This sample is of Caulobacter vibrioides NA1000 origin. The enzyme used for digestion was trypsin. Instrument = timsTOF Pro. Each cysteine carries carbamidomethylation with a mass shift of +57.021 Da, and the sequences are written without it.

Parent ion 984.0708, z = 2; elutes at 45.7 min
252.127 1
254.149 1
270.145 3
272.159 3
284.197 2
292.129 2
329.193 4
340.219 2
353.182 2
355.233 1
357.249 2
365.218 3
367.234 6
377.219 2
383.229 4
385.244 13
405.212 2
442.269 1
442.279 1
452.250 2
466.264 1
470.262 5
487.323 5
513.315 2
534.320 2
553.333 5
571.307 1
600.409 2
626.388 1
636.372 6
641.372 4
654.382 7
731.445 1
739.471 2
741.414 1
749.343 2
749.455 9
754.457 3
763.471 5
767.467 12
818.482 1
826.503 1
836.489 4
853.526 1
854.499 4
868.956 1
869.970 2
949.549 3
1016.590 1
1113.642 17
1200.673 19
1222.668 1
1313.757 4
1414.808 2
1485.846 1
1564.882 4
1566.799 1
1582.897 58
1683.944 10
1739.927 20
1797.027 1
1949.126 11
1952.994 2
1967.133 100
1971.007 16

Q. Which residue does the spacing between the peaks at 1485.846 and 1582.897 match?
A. The two peaks differ by 97.051; this matches proline (P), residue mass 97.053.

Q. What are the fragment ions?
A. 1967.133 -> precursor; 1582.897 -> y(15); 1200.673 -> y(11); 1113.642 -> y(10); 385.244 -> b(4); 767.467 -> b(8); 1683.944 -> y(16); 749.455 -> b(8)-H2O; 654.382 -> b(7); 367.234 -> b(4)-H2O; 636.372 -> b(7)-H2O; 470.262 -> PATIS internal; 553.333 -> b(6); 854.499 -> b(9); 329.193 -> y(3); 836.489 -> b(9)-H2O; 1313.757 -> y(12); 383.229 -> LTPA internal; 641.372 -> y(6); 1564.882 -> y(15)-H2O; 754.457 -> y(7); 272.159 -> GLT internal; 270.145 -> TPA internal; 284.197 -> b(3); 357.249 -> a(4); 513.315 -> y(5); 1414.808 -> y(13); 739.471 -> a(8); 853.526 -> y(8); 626.388 -> a(7); 1016.590 -> y(9); 442.279 -> y(4); 1797.027 -> y(17); 1485.846 -> y(14); 826.503 -> a(9); 254.149 -> GLT-H2O internal

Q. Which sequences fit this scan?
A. LGLTPATISPYVIQALGPR (confident)

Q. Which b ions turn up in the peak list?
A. b3, b4, b6, b7, b8 and b9.